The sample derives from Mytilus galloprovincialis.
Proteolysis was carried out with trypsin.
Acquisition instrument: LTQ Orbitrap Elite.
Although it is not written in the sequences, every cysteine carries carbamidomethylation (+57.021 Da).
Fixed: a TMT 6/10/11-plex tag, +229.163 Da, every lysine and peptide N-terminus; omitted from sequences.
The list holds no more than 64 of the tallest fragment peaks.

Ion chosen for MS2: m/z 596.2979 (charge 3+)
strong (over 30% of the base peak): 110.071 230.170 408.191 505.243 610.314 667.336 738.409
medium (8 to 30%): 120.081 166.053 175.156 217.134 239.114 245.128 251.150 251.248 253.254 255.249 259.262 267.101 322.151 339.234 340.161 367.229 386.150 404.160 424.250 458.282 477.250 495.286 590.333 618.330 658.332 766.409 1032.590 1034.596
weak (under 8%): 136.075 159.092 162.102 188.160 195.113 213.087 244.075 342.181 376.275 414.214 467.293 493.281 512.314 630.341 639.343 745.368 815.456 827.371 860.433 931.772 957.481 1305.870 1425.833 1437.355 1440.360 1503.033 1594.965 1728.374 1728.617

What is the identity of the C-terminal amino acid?
The residue is methionine (M).

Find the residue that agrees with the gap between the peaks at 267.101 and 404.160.
The gap comes to 137.059. The residue that fits is histidine (H), residue mass 137.059.

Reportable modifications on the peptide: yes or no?
Yes, the peptide carries oxidation on M14.

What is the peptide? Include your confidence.
* HGADGVPPFYIHTM[Oxidation] | 0.99

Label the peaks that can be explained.
mz,ion
667.336,b5
610.314,b4
230.170,cleaved tag
738.409,a6
110.071,immonium H
408.191,internal PFY
505.243,internal PPFY
367.229,b1
424.250,b2
618.330,internal PPFYI
404.160,y3
120.081,immonium F
267.101,y2
495.286,b3
766.409,b6
340.161,y3-CH4SO
166.053,y1
658.332,internal PFYIH
386.150,y3-H2O
339.234,a1
467.293,a3
957.481,y8-CH4SO
342.181,internal PPF
639.343,a5
827.371,y6
860.433,y7-CH4SO
414.214,internal YIH
136.075,immonium Y

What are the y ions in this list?
y1, y2, y3 and y6.

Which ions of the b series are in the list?
b1, b2, b3, b4, b5 and b6.